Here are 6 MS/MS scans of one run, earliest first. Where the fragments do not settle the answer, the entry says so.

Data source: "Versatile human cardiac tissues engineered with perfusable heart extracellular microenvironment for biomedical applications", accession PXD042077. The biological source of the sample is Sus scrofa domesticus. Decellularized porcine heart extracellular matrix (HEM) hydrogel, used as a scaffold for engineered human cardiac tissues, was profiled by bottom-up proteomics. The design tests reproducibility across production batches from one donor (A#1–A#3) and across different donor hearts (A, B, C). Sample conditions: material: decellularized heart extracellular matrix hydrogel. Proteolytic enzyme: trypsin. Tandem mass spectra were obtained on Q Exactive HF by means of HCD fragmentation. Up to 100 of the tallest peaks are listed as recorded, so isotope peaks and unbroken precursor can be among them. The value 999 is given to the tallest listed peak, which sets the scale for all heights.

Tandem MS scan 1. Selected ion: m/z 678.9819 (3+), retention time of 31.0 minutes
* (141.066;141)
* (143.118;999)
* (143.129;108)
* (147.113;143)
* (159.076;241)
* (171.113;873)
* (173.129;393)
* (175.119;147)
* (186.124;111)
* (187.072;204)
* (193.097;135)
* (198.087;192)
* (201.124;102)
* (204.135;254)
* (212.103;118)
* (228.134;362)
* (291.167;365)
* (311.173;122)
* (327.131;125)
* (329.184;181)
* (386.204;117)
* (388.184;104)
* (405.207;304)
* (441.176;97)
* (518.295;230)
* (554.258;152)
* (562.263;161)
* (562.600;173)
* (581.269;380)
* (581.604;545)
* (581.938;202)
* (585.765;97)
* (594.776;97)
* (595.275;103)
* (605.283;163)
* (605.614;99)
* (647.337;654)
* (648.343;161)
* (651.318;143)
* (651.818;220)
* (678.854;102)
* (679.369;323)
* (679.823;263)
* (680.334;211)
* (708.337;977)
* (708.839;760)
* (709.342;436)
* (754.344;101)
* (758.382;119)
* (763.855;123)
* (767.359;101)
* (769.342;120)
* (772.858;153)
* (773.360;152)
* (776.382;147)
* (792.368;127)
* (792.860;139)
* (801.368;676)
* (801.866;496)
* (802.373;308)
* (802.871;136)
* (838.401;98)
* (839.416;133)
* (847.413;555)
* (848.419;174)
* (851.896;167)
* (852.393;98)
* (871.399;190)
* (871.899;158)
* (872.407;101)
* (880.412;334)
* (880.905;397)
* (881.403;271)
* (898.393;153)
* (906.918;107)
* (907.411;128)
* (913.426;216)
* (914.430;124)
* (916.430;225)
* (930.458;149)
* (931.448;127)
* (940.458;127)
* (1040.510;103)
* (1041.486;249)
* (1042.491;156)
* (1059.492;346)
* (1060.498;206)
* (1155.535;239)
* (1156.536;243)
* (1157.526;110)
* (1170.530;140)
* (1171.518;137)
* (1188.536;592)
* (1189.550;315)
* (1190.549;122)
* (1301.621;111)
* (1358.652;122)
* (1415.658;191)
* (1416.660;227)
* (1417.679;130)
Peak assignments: no assignments
Peptide: no confident match
Neutral mass: 2033.924 Da

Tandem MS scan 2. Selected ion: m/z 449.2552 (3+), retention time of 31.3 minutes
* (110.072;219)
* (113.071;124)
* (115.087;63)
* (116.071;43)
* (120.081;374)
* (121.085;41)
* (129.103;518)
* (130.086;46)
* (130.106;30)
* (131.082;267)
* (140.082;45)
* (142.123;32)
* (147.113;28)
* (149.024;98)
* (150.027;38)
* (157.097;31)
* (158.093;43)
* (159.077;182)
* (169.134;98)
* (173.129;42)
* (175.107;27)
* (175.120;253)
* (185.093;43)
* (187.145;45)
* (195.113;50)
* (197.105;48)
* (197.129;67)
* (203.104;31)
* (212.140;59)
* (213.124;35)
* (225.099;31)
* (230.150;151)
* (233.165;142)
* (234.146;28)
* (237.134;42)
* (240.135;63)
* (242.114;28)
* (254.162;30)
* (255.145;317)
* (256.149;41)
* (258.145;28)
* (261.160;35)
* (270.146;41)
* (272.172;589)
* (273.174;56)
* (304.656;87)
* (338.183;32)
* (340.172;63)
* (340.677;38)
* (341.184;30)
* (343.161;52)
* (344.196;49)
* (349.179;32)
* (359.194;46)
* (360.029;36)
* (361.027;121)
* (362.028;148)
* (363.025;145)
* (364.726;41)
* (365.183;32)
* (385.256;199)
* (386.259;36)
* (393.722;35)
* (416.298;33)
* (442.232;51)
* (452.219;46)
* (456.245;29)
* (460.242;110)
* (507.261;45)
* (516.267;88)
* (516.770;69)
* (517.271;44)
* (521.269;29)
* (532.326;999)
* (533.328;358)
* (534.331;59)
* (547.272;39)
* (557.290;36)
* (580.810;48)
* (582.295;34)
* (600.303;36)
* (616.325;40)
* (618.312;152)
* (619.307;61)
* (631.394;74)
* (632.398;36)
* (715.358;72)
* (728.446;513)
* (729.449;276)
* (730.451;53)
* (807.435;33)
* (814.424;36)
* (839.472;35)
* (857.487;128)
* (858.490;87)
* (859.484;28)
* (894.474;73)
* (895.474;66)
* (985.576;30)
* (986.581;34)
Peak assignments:
- 120.081: immonium F
- 121.085: immonium F+i
- 131.082: a2
- 158.093: y1-17
- 159.077: b2
- 169.134: internal PV-28
- 175.107: internal TT-28
- 175.120: y1
- 185.093: internal TT-18
- 197.129: internal PV
- 203.104: internal TT
- 212.140: internal TK-18
- 230.150: internal TK
- 233.165: internal FI-28
- 240.135: internal KE-18
- 242.114: b3-18
- 254.162: y2-18
- 255.145: y2-17
- 256.149: y2-17+i
- 258.145: internal KE
- 261.160: internal FI
- 272.172: y2
- 273.174: y2+i
- 341.184: internal TKE-18
- 343.161: b4-18
- 344.196: internal PVF
- 349.179: b7-18^2
- 359.194: internal TKE
- 364.726: y6^2
- 385.256: y3
- 386.259: y3+i
- 456.245: internal TKEP
- 460.242: internal TTKE
- 532.326: y4
- 533.328: y4+i
- 534.331: y4+2i
- 600.303: b6-18
- 618.312: b6
- 631.394: y5
- 632.398: y5+i
- 715.358: b7
- 728.446: y6
- 729.449: y6+i
- 730.451: y6+2i
- 814.424: b8
- 839.472: y7-18
- 857.487: y7
- 858.490: y7+i
- 985.576: y8
- 986.581: y8+i
Peptide: ASTTKEPVFIPR
Conf.: 99%
Chemical formula: C61H100N16O18 | Calculated monoisotopic mass: 1344.7402 Da | Error: +2.7 ppm | Neutral mass: 1344.744 Da | Residues whose order the peaks leave open: A1-S2

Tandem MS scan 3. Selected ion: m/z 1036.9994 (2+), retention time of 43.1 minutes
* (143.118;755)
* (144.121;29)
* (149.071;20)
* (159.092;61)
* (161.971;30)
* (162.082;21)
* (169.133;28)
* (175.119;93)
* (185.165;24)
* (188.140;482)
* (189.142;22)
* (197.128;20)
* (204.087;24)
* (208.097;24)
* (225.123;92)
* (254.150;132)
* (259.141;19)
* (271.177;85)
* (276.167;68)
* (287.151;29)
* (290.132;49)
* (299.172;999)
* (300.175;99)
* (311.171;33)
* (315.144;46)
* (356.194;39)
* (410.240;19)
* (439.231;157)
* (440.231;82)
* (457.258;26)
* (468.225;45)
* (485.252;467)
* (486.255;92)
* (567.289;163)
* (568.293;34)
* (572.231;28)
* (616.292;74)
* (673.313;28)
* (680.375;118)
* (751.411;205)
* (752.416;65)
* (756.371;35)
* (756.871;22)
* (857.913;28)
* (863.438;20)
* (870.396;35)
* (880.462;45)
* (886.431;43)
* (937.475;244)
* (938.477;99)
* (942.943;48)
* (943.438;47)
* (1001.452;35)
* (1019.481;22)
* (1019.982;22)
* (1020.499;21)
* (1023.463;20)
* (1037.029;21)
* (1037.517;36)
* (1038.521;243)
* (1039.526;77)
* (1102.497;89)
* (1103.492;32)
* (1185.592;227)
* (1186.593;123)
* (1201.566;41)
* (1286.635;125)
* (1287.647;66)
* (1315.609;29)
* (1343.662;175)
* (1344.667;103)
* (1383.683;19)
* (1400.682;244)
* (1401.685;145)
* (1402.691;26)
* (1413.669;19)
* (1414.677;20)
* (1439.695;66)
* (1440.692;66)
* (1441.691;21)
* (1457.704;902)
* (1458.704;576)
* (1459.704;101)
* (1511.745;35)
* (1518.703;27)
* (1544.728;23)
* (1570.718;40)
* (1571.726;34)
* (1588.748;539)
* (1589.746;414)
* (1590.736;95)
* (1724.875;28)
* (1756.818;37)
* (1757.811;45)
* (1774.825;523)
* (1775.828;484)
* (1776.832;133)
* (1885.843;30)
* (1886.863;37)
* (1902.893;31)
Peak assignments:
- 143.118: a1
- 144.121: a1+i
- 159.092: immonium W
- 175.119: y1
- 259.141: y2-17
- 271.177: a2
- 276.167: y2
- 287.151: internal QW-28
- 299.172: b2
- 300.175: b2+i
- 315.144: internal QW
- 439.231: y3
- 440.231: y3+i
- 457.258: a3
- 468.225: b3-17
- 485.252: b3
- 486.255: b3+i
- 567.289: y4
- 568.293: y4+i
- 616.292: b4
- 673.313: b5
- 680.375: y5
- 751.411: y6
- 752.416: y6+i
- 870.396: b8-18
- 880.462: y7
- 937.475: y8
- 938.477: y8+i
- 942.943: y17-18^2
- 943.438: y17-18^2+i
- 1185.592: y10
- 1186.593: y10+i
- 1286.635: y11
- 1287.647: y11+i
- 1343.662: y12
- 1344.667: y12+i
- 1400.682: y13
- 1401.685: y13+i
- 1402.691: y13+2i
- 1439.695: y14-18
- 1440.692: y14-18+i
- 1441.691: y14-18+2i
- 1457.704: y14
- 1458.704: y14+i
- 1459.704: y14+2i
- 1588.748: y15
- 1589.746: y15+i
- 1590.736: y15+2i
- 1756.818: y16-18
- 1757.811: y16-17
- 1774.825: y16
- 1775.828: y16+i
- 1776.832: y16+2i
- 1885.843: y17-17
- 1902.893: y17
Peptide: [+57.0215]-LQWMGGGTFTGEALQYTR
Conf.: 65%
Neutral mass: 2071.984 Da

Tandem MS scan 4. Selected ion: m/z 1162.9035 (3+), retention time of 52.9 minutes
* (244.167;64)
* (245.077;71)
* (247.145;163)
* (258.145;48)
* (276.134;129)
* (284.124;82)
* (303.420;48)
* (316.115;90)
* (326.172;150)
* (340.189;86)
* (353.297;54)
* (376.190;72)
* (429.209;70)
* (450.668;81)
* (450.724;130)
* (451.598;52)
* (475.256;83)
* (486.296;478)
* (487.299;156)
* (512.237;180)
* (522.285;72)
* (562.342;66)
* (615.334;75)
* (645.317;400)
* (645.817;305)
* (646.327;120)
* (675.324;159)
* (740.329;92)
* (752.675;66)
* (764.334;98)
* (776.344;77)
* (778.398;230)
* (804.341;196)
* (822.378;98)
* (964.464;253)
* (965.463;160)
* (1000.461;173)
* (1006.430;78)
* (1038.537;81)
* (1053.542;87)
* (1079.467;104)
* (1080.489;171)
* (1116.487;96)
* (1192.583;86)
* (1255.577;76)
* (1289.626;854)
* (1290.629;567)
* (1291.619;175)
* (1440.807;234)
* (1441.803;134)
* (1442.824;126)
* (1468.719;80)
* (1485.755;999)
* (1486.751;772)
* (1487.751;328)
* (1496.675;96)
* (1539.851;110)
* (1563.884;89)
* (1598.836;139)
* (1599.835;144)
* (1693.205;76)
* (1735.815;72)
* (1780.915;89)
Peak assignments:
- 245.077: internal DE
- 247.145: b2
- 258.145: y2-18
- 276.134: internal FQ
- 316.115: internal DEA
- 326.172: internal PLN[+0.9840]
- 340.189: internal EPL
- 376.190: internal FLD
- 475.256: b4
- 486.296: y4
- 487.299: y4+i
- 512.237: internal PLN[+0.9840]GE
- 615.334: y5
- 645.317: y11^2
- 645.817: y11^2+i
- 675.324: b6
- 778.398: y6
- 964.464: y8
- 965.463: y8+i
- 1192.583: y10
- 1255.577: b11
- 1289.626: y11
- 1290.629: y11+i
- 1468.719: y13-17
- 1485.755: y13
- 1486.751: y13+i
- 1487.751: y13+2i
- 1496.675: b14-18
- 1598.836: y14
- 1599.835: y14+i
Peptide: VFLDEAFGFDNTGTFQVLPVPLN[+0.9840]GEYEPLEK
Conf.: 85%
Chemical formula: C163H236N34O51 | Calculated monoisotopic mass: 3485.6919 Da | Error: -0.9 ppm | Neutral mass: 3485.689 Da | Residues whose order the peaks leave open: V1-F2, L3-D4, E5-A6, F7-N11, T12-V17, P19-V20, L22-N23, G24-E25, P28-K31

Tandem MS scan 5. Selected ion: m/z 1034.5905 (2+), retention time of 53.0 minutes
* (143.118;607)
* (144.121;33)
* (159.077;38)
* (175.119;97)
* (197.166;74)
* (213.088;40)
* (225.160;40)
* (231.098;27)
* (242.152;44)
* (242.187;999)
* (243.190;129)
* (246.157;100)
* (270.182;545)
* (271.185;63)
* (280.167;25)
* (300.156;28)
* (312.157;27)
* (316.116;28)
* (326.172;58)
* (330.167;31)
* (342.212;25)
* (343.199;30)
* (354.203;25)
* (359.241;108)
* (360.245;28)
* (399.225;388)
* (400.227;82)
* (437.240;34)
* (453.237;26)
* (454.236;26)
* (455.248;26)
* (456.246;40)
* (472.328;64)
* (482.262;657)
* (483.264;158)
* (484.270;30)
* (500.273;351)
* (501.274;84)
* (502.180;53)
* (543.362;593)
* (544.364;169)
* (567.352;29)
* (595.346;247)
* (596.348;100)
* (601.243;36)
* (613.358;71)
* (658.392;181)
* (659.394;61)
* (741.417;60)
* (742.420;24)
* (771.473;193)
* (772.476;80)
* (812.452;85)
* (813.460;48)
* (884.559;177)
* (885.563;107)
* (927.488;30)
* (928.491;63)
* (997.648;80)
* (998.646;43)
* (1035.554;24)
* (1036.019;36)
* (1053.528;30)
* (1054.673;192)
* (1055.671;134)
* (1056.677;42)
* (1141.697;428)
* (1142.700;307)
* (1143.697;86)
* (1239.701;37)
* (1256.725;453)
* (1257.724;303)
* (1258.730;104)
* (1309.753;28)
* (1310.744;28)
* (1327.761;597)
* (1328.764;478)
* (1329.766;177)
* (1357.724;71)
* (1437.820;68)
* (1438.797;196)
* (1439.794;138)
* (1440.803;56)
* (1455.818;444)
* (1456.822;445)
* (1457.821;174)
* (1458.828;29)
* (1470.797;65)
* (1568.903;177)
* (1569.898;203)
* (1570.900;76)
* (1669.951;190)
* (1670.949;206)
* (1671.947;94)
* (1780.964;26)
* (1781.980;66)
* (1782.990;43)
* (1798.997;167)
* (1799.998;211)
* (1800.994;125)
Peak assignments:
- 143.118: a1
- 144.121: a1+i
- 175.119: y1
- 213.088: internal ET-18
- 231.098: internal ET
- 242.152: internal LQ
- 242.187: a2
- 243.190: a2+i
- 246.157: y2
- 270.182: b2
- 271.185: b2+i
- 300.156: internal LDA
- 312.157: internal VET-18
- 330.167: internal VET
- 342.212: y3-17
- 343.199: internal TLQ
- 359.241: y3
- 360.245: y3+i
- 399.225: b3
- 400.227: b3+i
- 472.328: y4
- 482.262: b4-18
- 483.264: b4-18+i
- 484.270: b4-18+2i
- 500.273: b4
- 501.274: b4+i
- 543.362: y5
- 544.364: y5+i
- 595.346: b5-18
- 596.348: b5-18+i
- 613.358: b5
- 658.392: y6
- 659.394: y6+i
- 741.417: b6
- 742.420: b6+i
- 771.473: y7
- 772.476: y7+i
- 812.452: b7
- 813.460: b7+i
- 884.559: y8
- 885.563: y8+i
- 927.488: b8
- 997.648: y9
- 998.646: y9+i
- 1053.528: b10-18
- 1054.673: y10
- 1055.671: y10+i
- 1056.677: y10+2i
- 1141.697: y11
- 1142.700: y11+i
- 1143.697: y11+2i
- 1239.701: y12-17
- 1256.725: y12
- 1257.724: y12+i
- 1258.730: y12+2i
- 1309.753: y13-18
- 1310.744: y13-17
- 1327.761: y13
- 1328.764: y13+i
- 1329.766: y13+2i
- 1437.820: y14-18
- 1438.797: y14-17
- 1439.794: y14-17+i
- 1440.803: y14-17+2i
- 1455.818: y14
- 1456.822: y14+i
- 1457.821: y14+2i
- 1458.828: y14+3i
- 1568.903: y15
- 1569.898: y15+i
- 1570.900: y15+2i
- 1669.951: y16
- 1670.949: y16+i
- 1671.947: y16+2i
- 1781.980: y17-17
- 1782.990: y17-17+i
- 1798.997: y17
- 1799.998: y17+i
- 1800.994: y17+2i
Peptide: [+57.0215]-LVETLQADSGLLLDALLAR
Conf.: 65%
Neutral mass: 2067.166 Da

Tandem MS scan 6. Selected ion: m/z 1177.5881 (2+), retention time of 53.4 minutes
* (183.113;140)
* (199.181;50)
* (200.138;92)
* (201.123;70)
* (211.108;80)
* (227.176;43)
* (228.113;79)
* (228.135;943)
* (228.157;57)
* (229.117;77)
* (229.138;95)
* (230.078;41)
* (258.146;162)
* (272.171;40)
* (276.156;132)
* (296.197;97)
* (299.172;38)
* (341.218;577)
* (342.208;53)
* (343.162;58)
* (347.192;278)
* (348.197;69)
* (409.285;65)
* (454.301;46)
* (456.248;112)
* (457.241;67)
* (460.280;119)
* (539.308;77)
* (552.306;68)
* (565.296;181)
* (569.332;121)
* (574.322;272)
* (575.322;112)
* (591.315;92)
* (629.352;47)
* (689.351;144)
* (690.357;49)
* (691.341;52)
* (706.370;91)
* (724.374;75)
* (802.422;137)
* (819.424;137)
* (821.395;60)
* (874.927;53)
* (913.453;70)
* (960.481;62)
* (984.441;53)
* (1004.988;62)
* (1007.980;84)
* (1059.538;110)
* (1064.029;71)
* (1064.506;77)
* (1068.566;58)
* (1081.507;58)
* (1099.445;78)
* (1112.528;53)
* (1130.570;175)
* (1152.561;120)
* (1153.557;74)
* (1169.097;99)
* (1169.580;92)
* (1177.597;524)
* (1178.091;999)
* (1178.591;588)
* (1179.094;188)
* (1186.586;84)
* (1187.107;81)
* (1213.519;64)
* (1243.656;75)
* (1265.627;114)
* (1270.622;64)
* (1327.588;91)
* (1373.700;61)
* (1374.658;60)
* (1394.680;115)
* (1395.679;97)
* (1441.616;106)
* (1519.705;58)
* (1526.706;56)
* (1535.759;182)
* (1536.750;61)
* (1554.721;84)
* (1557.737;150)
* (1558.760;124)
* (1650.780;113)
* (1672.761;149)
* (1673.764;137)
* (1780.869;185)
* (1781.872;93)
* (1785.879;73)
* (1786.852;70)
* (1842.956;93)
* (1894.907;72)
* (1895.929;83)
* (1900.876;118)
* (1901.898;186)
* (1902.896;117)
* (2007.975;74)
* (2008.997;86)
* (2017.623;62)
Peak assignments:
- 199.181: internal LL-28
- 200.138: a2
- 201.123: internal LD-28
- 211.108: b2-17
- 227.176: internal LL
- 228.135: b2
- 229.117: internal LD
- 229.138: b2+i
- 230.078: internal DN
- 258.146: y2-18
- 276.156: y2
- 299.172: internal NIA
- 341.218: b3
- 343.162: internal LDN
- 347.192: y3
- 348.197: y3+i
- 454.301: b4
- 456.248: internal NLLD
- 460.280: y4
- 552.306: b5-17
- 569.332: b5
- 574.322: y5
- 575.322: y5+i
- 689.351: y6
- 690.357: y6+i
- 802.422: y7
- 913.453: y8-17
- 1059.538: y9
- 1064.029: y18^2
- 1112.528: y19-17^2
- 1130.570: y10
- 1169.097: precursor-17^2
- 1177.597: precursor^2
- 1178.091: precursor^2+i
- 1178.591: precursor^2+2i
- 1179.094: precursor^2+3i
- 1243.656: y11
- 1394.680: y12
- 1395.679: y12+i
- 1557.737: y13
- 1672.761: y14
- 1673.764: y14+i
- 1780.869: b15
- 1781.872: b15+i
- 1785.879: y15
- 1894.907: b16
- 1900.876: y16
- 2007.975: b17
Peptide: LNLLDLDYELAEQLDNIAEK with a sodium ion in place of a proton (+21.982 Da) (unlocalised)
Conf.: 90%
Neutral mass: 2353.162 Da